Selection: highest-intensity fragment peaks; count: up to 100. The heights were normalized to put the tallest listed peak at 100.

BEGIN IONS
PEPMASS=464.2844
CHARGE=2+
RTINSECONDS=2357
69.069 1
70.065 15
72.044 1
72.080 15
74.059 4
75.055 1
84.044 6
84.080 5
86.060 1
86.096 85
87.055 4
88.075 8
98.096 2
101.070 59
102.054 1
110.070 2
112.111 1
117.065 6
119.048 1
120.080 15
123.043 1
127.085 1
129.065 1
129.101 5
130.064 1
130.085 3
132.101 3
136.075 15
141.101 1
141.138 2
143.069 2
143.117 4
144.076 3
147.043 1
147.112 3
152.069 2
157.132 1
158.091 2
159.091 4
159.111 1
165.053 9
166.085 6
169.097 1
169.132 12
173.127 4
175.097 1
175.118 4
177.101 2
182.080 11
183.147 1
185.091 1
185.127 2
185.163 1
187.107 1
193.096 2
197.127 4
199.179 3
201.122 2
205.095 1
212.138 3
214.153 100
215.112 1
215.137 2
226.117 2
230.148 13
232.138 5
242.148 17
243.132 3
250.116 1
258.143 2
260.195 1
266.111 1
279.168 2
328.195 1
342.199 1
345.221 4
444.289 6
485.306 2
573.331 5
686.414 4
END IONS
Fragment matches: 175.118 -> y1 +R, 232.138 -> y2 +G, 345.221 -> y3 +L, 444.289 -> y4 +V, 573.331 -> y5 +E, 686.414 -> y6 +L, 129.065 -> b1 +[+57.0215]-A, 242.148 -> b2 +L, 158.091 -> y1-NH3, 215.112 -> y2-NH3, 328.195 -> y3-NH3, 101.070 -> a1, 214.153 -> a2, 215.137 -> internal-LE-CO, 243.132 -> internal-LE, 342.199 -> internal-LEV, 72.080 -> imm. V, 84.044 -> imm. E-H2O, 86.096 -> imm. L/I, 102.054 -> imm. E
Plausible peptides:
1. [+57.0215]-ALLEVLGR - 75%
Measured neutral mass: 926.554 Da

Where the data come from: Protein cleavage by trypsin. Ion dissociation was performed by HCD.